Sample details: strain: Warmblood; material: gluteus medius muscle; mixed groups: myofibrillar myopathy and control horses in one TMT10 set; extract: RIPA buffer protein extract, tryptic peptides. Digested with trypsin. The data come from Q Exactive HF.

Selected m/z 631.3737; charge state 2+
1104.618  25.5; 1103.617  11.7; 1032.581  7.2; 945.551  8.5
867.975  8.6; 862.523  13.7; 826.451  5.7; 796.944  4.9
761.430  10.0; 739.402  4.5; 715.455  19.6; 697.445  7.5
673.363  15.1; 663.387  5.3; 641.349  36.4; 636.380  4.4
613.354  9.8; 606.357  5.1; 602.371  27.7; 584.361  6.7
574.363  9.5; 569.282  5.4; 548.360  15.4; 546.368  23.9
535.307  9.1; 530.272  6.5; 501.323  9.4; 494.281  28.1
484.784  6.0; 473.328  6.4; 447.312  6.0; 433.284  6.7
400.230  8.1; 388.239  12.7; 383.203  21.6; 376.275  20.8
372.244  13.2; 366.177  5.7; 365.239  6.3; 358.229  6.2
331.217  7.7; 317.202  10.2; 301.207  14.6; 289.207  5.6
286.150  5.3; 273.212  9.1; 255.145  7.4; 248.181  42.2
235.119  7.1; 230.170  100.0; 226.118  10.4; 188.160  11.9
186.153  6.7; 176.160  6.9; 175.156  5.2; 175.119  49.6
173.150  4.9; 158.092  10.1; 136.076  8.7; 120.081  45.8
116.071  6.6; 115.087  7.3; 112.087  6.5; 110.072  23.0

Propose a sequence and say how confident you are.
[+229.1629]-SAITIFPQR - confident

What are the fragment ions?
175.12,y1
400.23,y3
761.43,y6
945.55,y8
317.20,b1
388.24,b2
501.32,b3
602.37,b4
715.46,b5
862.52,b6
158.09,y1-NH3
286.15,y2-NH3
383.20,y3-NH3
530.27,y4-NH3
584.36,b4-H2O
697.45,b5-H2O
289.21,a1
473.33,a3
112.09,immonium R-NH3
120.08,immonium F
230.17,whole tag

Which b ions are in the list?
b1, b2, b3, b4, b5 and b6.